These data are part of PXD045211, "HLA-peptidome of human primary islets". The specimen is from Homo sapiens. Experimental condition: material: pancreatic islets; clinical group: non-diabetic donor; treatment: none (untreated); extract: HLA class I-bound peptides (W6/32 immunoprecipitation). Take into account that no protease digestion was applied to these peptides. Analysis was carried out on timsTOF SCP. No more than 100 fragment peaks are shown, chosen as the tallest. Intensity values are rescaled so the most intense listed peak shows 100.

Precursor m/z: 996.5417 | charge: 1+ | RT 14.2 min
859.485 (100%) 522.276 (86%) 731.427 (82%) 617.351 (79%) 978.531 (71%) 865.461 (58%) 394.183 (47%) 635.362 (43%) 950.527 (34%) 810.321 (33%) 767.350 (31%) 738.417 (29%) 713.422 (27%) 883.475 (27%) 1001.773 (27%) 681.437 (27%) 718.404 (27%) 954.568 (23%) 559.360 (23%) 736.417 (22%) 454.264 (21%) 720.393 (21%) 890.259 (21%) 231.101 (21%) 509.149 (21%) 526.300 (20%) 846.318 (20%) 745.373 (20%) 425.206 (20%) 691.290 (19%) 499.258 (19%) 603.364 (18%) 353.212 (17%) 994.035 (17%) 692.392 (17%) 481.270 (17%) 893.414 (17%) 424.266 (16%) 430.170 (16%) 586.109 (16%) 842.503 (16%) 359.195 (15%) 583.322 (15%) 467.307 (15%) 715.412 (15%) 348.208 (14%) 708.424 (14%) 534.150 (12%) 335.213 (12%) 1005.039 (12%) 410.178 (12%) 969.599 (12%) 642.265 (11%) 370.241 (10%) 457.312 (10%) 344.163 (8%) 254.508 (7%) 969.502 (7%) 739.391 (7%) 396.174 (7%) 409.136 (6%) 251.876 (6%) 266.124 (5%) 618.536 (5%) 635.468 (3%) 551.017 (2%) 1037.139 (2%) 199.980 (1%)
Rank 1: HQQKLTEI
P(correct): 99%
Modified residues: none
Precursor mass error: -5.6 ppm
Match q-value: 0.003
Source protein: Thyroid receptor-interacting protein 11 (TRIP11, Q15643)
Organism: Homo sapiens
Annotation: 603.364 y5+ | 731.427 y6+ | 859.485 y7+ | 266.124 b2+ | 394.183 b3+ | 522.276 b4+ | 635.362 b5+ | 736.417 b6+ | 865.461 b7+ | 713.422 y6-H2O+ | 617.351 b5-H2O+ | 718.404 b6-H2O+ | 978.531 precursor-H2O+ | 231.101 internal TE | 370.241 internal QKL